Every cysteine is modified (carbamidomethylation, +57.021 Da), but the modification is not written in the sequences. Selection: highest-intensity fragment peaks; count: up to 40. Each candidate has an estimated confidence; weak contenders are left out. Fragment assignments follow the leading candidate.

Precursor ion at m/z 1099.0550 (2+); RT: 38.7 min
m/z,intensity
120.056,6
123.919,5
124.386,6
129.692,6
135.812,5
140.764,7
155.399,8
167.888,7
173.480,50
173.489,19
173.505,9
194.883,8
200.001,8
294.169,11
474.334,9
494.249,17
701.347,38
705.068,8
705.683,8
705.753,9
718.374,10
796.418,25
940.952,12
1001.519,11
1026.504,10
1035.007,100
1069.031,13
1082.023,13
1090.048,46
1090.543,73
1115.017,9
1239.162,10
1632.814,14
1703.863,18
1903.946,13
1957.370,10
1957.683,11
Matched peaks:
ion	m/z
y8	796.418
y15	1632.814
y16	1703.863
y18	1903.946
b2	294.169
b4	494.249
b9	1001.519
b12++	701.347
b17++	940.952
parent-H2O++	1090.048
parent-NH3++	1090.543
Best hit: HRAEAPPLEREDSGTFSLGK
ID confidence: 0.90
Modifications: none
Chemical formula: C94H149N29O32
Theoretical neutral mass: 2196.0923 Da
Precursor mass error: +1.4 ppm
Backbone bonds with an ion: 6 of 19
Protein match: Interferon-inducible double-stranded RNA-dependent protein kinase activator A (PRKRA, O75569)
Position in protein: 6-25
Protein's organism: Homo sapiens

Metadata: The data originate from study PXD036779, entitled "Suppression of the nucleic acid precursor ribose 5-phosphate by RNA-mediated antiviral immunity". The analysed material came from Homo sapiens. GFP-Trap capture from RIPA lysates; TCEP/CAA reduction-alkylation, trypsin digestion; nanoLC on Acclaim PepMap C18 (50 cm), 98 min gradient; Orbitrap Fusion Tribrid, DDA; Byonic search for phosphosites. Digestion was done with trypsin. The instrument was Orbitrap Fusion.